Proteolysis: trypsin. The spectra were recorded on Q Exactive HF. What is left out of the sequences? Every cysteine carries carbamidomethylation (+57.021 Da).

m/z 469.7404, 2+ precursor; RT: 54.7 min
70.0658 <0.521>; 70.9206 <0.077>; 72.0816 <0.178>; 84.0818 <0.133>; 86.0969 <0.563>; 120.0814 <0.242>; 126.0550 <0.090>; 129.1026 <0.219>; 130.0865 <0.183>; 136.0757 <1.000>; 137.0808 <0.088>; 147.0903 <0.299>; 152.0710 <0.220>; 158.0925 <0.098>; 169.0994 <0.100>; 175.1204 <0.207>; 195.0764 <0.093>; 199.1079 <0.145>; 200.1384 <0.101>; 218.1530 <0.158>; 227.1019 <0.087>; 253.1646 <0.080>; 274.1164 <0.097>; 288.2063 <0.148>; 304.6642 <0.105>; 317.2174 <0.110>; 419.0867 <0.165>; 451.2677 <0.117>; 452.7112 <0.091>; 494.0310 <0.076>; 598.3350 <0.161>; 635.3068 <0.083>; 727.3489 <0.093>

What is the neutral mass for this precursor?
The neutral mass is 937.466 Da, from (m/z − 1.00728) × 2.

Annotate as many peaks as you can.
70.0658 Imm-P
86.0969 Imm-L/I
120.0814 Imm-F
136.0757 Imm-Y
137.0808 Imm-Y 13C
158.0925 y1-NH3
175.1204 y1
195.0764 b2-NH3
199.1079 internal PE-CO
227.1019 internal PE
288.2063 y2
451.2677 y3
598.3350 y4

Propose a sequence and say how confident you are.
{"NPEFYLR": "almost certain"}